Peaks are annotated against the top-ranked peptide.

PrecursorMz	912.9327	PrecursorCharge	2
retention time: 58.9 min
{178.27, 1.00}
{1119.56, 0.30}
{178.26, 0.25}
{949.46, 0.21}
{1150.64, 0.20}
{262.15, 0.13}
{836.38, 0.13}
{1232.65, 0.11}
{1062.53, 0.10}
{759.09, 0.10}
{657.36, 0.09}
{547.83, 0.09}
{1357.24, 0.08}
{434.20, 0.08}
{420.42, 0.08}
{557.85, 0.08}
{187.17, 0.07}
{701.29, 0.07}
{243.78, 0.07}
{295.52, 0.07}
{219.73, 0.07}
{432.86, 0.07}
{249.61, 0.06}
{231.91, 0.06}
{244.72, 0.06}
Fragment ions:
262.15	y2
434.20	y4
836.38	y8
949.46	y9
1062.53	y10
1119.56	y11
1232.65	y12
Peptide matches:
1. YEEGNLGLLESSVGDSR (90%)
Elemental formula: C76H121N21O31
Calculated monoisotopic mass: 1823.8537 Da
Share of listed intensity explained: 29%
Protein match: Actin-histidine N-methyltransferase (SETD3, A9X1D0)
Precursor neutral mass: 1823.851 Da
Residues the ladder does not order: Y1-N5, E10-V13, G14-D15, S16-R17

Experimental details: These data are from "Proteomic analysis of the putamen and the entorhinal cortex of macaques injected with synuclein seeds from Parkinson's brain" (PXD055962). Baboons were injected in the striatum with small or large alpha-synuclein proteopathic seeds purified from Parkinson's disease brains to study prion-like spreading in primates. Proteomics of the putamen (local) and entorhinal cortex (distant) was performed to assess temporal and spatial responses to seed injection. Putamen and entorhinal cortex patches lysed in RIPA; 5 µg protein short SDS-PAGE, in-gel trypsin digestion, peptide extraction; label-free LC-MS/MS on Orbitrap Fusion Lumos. Experimental condition: organism: Papio (baboon). Enzyme used for proteolysis: trypsin. Fragmentation was carried out by HCD, with Orbitrap Fusion Lumos as the instrument.